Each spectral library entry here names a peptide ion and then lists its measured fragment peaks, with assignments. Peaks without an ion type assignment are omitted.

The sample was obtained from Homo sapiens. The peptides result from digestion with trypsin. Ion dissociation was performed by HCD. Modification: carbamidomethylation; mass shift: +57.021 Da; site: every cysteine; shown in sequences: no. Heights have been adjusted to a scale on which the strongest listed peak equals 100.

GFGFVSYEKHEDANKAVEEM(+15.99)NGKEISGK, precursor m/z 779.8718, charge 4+
120.081 [27] imm(F)
129.102 [8] y1-H2O+
147.113 [4] y1+
177.102 [86] a2+
204.134 [8] y2+
205.097 [37] b2+
262.119 [40] b3+
291.167 [11] y3+
381.192 [31] a4+
404.250 [4] y4+
409.187 [24] b4+
480.261 [15] a5+
490.246 [4] y9++
508.257 [13] b5+
574.289 [4] y16+++
574.622 [5] y16+++ iso1
619.292 [5] y11++
701.337 [4] y19+++
701.667 [8] y19+++ iso1
704.344 [13] y13++
714.593 [14] y25++++
714.845 [13] y25++++ iso1
728.848 [43] y26++++
729.100 [76] y26++++ iso1
729.350 [69] y26++++ iso2
744.034 [5] y20+++
744.362 [8] y20+++ iso1
759.872 [5] y14-NH3++
763.871 [25] parent-CH4SO++++
764.123 [45] parent-CH4SO++++ iso1
764.375 [43] parent-CH4SO++++ iso2
765.617 [12] y27++++
765.867 [15] y27++++ iso1
775.372 [19] parent-H2O++++
775.621 [29] parent-NH3++++
775.869 [48] parent-NH3++++ iso1
776.120 [34] parent-NH3++++ iso2
787.045 [6] y21+++
832.454 [4] y8+
841.400 [11] y22+++
841.735 [23] y22+++ iso1
855.402 [8] b15++
860.931 [6] y16++
870.411 [100] y23+++
903.434 [97] y24+++
918.445 [9] y17++
940.445 [4] b17++
952.459 [8] y25+++
952.789 [28] y25+++ iso1
971.462 [84] y26+++
982.971 [5] y18++
1004.972 [4] b18++
1051.489 [6] y19++
1069.497 [5] b19++
Chance of being right: 99%